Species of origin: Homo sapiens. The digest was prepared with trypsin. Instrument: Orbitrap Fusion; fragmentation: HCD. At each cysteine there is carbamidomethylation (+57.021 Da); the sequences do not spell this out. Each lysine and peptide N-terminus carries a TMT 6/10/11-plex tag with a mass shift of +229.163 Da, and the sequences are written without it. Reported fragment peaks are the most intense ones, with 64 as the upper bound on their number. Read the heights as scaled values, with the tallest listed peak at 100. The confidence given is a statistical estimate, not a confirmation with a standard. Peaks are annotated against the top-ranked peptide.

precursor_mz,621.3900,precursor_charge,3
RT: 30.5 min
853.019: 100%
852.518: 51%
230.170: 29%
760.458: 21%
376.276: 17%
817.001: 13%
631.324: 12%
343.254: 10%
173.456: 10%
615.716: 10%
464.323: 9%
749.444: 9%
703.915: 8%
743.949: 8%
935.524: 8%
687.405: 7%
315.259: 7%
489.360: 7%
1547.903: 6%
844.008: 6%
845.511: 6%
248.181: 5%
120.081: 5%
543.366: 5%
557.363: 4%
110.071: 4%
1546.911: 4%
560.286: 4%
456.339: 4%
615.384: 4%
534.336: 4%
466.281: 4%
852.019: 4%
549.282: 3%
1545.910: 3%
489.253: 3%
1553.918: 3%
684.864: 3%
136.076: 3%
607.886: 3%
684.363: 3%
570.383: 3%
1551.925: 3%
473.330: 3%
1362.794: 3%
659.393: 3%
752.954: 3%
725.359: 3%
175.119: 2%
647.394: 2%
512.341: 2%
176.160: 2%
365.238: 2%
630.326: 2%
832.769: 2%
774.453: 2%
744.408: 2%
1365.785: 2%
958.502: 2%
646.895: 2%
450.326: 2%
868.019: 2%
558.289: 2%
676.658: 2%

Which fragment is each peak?
y1 +K 376.276
y2 +L 489.360
y4 +EM 749.444
y5 +W 935.524
y6^2+ +K 646.895
y7^2+ +N 703.915
y8^2+ +L 760.458
b1 +I 343.254
b2 +L 456.339
b3 +N 570.383
b4^2+ +K 464.323
b5^2+ +W 557.363
b7^2+ +EM 687.405
b8^2+ +L 743.949
a1 315.259
parent-H2O^3+ 615.384
parent-NH3^3+ 615.716
cleaved tag 230.170
y6^2+ isotope 647.394

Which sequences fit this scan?
ILNKWEMLK
Reliability: 99%